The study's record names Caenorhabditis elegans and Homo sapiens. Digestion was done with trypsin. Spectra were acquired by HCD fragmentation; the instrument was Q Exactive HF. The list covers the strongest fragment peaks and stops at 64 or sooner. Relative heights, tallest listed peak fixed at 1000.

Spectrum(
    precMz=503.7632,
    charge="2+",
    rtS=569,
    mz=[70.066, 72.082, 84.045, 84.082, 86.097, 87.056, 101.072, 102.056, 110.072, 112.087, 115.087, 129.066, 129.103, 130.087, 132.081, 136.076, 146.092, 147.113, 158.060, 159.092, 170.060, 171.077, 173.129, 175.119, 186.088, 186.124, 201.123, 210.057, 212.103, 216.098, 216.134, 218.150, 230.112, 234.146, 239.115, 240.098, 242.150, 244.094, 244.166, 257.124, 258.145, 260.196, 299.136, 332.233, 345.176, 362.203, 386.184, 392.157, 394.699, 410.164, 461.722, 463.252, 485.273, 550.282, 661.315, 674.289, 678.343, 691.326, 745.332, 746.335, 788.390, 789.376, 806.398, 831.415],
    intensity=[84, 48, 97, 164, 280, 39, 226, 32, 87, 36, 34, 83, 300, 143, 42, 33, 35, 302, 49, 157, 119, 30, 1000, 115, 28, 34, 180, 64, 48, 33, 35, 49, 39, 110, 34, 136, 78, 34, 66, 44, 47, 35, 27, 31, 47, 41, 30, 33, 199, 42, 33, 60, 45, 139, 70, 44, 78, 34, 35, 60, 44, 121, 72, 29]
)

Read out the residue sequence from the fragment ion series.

A neutral mass of 1005.512 Da follows from the precursor at m/z 503.7632 with charge 2+.

Reading from the C-terminal end, the y series starts at water plus a proton (19.018):
y1 147.113: +128.095 = K
y2 234.146: +87.033 = S
y3 362.203: +128.057 = Q
y4 463.252: +101.049 = T
y5 550.282: +87.030 = S
y6 678.343: +128.061 = Q
y7 806.398: +128.055 = Q
Final y -> MH+: 200.12 = a gap (could be L/I + S, or T + V, in either order)

These singly charged ions give only part of the sequence: [gap 200.12]QQSTQSK.

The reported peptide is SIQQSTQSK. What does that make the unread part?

The gap of 200.12 is SI, calculated 200.116.
The whole peptide comes to 1005.509 Da, against 1005.512 measured.

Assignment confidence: almost certain, 99%
Peak annotations: y1 (147.113) | y2 (234.146) | y3 (362.203) | y4 (463.252) | y5 (550.282) | y6 (678.343) | y7 (806.398) | b2 (201.123) | y1-H2O (129.103) | y1-NH3 (130.087) | y2-H2O (216.134) | y3-NH3 (345.176) | y6-NH3 (661.315) | y7-H2O (788.390) | y7-NH3 (789.376) | y7-H2O^2+ (394.699) | a2 (173.129) | internal TQ-H2O (212.103) | internal QS (216.098) | internal TQ (230.112) | internal IQ (242.150) | internal QQ (257.124) | immonium Q-NH3 (84.045) | immonium K-NH3 (84.082) | immonium L/I (86.097) | immonium Q (101.072)